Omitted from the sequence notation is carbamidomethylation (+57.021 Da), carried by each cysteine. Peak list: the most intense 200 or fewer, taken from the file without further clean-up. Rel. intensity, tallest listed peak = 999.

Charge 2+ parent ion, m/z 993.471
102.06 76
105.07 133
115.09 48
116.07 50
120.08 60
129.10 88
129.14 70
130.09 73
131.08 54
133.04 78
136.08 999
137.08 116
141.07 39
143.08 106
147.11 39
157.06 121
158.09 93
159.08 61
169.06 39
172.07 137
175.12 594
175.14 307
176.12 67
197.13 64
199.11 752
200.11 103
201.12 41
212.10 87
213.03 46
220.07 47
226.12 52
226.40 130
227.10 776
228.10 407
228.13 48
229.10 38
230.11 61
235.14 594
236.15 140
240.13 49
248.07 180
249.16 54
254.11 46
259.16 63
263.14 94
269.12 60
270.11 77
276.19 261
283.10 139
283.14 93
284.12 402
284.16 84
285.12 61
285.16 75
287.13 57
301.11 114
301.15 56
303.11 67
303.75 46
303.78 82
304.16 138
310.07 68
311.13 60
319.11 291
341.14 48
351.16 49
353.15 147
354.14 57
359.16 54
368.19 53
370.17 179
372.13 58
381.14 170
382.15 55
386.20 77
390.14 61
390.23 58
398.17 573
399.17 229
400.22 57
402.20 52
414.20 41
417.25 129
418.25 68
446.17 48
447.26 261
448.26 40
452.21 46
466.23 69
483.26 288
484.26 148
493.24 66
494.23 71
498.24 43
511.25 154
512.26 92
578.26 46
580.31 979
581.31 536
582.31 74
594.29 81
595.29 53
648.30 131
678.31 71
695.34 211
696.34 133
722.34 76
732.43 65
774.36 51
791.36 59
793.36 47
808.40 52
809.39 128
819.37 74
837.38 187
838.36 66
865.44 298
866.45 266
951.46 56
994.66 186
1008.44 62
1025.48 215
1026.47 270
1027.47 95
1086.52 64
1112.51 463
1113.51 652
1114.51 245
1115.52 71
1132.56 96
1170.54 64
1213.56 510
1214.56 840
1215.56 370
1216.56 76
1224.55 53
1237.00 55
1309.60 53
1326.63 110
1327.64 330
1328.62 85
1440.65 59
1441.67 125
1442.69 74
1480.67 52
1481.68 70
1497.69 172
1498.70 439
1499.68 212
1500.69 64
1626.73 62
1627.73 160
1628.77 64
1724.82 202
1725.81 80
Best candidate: YVPEGNLTSCGIDYLER, probability 99%
Modified residues: only the fixed ones
Elemental formula: C86H132N22O30S
Bond coverage: 14 of 16
Assigned peaks: 175.12 -> y1, 304.16 -> y2, 417.25 -> y3, 580.31 -> y4, 695.34 -> y5, 865.44 -> y7, 1025.48 -> y8, 1112.51 -> y9, 1213.56 -> y10, 1326.63 -> y11, 1440.65 -> y12, 1497.69 -> y13, 1626.73 -> y14, 263.14 -> b2, 158.09 -> y1-NH3, 287.13 -> y2-NH3, 400.22 -> y3-NH3, 678.31 -> y5-NH3, 1008.44 -> y8-NH3, 1309.60 -> y11-NH3, 1480.67 -> y13-NH3, 235.14 -> a2, 283.10 -> EGN-H2O internal, 284.12 -> PEG internal, 285.16 -> GNL internal, 301.11 -> EGN internal, 386.20 -> GNLT internal, 398.17 -> PEGN internal, 414.20 -> EGNL internal, 446.17 -> CGID internal, 511.25 -> PEGNL internal, 102.06 -> imm E, 133.04 -> imm C(cam), 136.08 -> imm Y, 137.08 -> imm Y M+1, 176.12 -> y1 M+1, 236.15 -> a2 M+1, 399.17 -> PEGN internal M+1, 418.25 -> y3 M+1, 512.26 -> PEGNL internal M+1, 581.31 -> y4 M+1, 582.31 -> y4 M+2, 866.45 -> y7 M+1, 1026.47 -> y8 M+1, 1027.47 -> y8 M+2, 1481.68 -> y13-NH3 M+1

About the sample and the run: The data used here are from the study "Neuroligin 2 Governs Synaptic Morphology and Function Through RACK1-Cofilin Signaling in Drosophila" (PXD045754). The specimen is from Drosophila melanogaster. Sample details: extract: affinity pull-down. Proteolysis was carried out with trypsin. The spectra come from Q Exactive, and fragmentation was by HCD.